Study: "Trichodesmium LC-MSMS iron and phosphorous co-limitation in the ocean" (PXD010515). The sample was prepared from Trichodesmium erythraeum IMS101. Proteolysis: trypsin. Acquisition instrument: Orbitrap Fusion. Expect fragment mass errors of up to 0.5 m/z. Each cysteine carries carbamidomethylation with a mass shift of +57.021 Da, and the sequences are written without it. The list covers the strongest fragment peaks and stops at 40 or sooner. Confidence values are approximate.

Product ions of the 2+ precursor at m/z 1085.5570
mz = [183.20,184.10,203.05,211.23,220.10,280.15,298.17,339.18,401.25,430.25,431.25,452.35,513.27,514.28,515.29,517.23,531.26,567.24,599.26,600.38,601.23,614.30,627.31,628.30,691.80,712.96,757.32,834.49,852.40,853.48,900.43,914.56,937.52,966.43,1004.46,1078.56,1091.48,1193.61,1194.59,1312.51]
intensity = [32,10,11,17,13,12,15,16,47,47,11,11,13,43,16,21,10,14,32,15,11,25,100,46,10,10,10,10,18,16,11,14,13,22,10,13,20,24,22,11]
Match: REDLIPQILDM[Oxidation]AEISPISN (0.99)
Modifications: oxidation on M11
Molecular formula: C93H156N24O33S
Calculated mass: 2169.0987 Da
Mass error: +0.3 ppm
Share of listed intensity explained: 59%
Protein match: Methylenetetrahydrofolate reductase (Tery_4692, Q10VR8)
Location: 278-296
Residues the ladder does not order: R1-D3, P6-Q7, M11-I14, P16-I17, S18-N19
Ions assigned: 203.05 y2-NH3, 220.10 y2, 401.25 b3, 430.25 y4, 431.25 y4 isotope, 514.28 b4, 515.29 b4 isotope, 517.23 y5, 599.26 a5, 627.31 b5, 628.30 b5 isotope, 834.49 b7-H2O, 852.40 b7, 937.52 a8, 1078.56 b9, 1193.61 b10, 1194.59 b10 isotope